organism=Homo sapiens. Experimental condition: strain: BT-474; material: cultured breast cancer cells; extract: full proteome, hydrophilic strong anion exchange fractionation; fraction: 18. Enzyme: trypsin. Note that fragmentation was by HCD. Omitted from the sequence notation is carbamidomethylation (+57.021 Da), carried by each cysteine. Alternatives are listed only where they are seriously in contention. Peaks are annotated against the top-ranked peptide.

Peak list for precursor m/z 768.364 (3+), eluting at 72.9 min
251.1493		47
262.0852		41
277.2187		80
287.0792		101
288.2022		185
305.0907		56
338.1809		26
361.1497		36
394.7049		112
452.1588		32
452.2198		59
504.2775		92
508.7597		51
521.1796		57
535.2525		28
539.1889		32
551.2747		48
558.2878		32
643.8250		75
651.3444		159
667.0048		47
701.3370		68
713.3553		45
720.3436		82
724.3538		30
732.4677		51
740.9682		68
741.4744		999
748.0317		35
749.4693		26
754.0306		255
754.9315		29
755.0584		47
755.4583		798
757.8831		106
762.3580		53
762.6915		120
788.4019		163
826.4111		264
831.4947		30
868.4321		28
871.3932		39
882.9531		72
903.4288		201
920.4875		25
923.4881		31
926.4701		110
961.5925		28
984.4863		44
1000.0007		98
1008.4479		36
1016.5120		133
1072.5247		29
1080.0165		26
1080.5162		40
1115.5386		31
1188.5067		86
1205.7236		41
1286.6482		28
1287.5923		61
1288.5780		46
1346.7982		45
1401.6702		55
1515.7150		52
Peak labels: 251.1493 [internal LH], 287.0792 [b2-H2O+], 288.2022 [y2+], 305.0907 [b2+], 338.1809 [internal SLH], 394.7049 [y6++], 452.1588 [b3+], 452.2198 [y7++], 504.2775 [y4+], 508.7597 [y8++], 521.1796 [b4-H2O+], 539.1889 [b4+], 643.8250 [y11++], 651.3444 [y5+], 667.0048 [y17+++], 701.3370 [y12++], 720.3436 [y18+++], 757.8831 [y13++], 762.3580 [prec-H2O+++], 762.6915 [prec-NH3+++], 788.4019 [y6+], 826.4111 [y14++], 882.9531 [y15++], 903.4288 [y7+], 926.4701 [y16++], 1000.0007 [y17++], 1008.4479 [b17++], 1016.5120 [y8+], 1080.0165 [y18++], 1080.5162 [y18++ iso1], 1188.5067 [b10+], 1286.6482 [y11+], 1401.6702 [y12+]
Putative peptide: [+43.0058]-TCFSLHLDGNVLDHFSELR
Reliability: almost certain, 99%
Modified residues: carbamylation on the N-terminus
Theoretical neutral mass: 2302.0801 Da
Backbone bonds with an ion: 15 of 18
Protein: Clustered mitochondria protein homolog (CLUH, O75153)
Location: 87-105
Taxon: Homo sapiens
Measured neutral mass: 2302.070 Da